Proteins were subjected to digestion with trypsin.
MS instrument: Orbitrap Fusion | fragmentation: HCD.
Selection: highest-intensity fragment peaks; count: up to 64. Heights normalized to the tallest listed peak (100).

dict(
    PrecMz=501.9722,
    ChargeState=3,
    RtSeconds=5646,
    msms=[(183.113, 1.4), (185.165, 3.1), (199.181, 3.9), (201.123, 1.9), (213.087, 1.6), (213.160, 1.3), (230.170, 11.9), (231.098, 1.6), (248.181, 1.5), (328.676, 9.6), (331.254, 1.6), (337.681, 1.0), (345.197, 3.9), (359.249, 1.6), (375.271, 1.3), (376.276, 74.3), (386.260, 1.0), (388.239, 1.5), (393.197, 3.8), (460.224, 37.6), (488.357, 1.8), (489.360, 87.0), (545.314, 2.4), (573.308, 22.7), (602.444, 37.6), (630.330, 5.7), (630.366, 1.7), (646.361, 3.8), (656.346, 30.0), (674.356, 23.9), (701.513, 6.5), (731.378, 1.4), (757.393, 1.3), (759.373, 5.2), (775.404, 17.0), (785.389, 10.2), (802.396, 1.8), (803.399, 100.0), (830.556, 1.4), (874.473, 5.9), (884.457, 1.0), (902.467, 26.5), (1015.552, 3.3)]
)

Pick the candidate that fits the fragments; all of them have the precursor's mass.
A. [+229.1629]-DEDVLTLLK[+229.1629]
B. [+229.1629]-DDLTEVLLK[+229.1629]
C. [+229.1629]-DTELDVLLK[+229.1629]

[+229.1629]-DDLTEVLLK[+229.1629], choice B. Ion types: b and y; matched: 6 for A, 12 for B and 8 for C.

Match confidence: 0.99
What each peak is: b5 (803.40); y2 (489.36); y1 (376.28); b2 (460.22); y3 (602.44); b4-18 (656.35); b6 (902.47); b4 (674.36); b3 (573.31); a5 (775.40); whole tag (230.17); b5-18 (785.39); y4 (701.51); a6 (874.47); b1 (345.20); a4 (646.36); b7 (1015.55); VL-28 internal (185.17); a3 (545.31); TE internal (231.10); TE-18 internal (213.09); y1-17 (359.25); y5 (830.56); VL internal (213.16); b6-18 (884.46)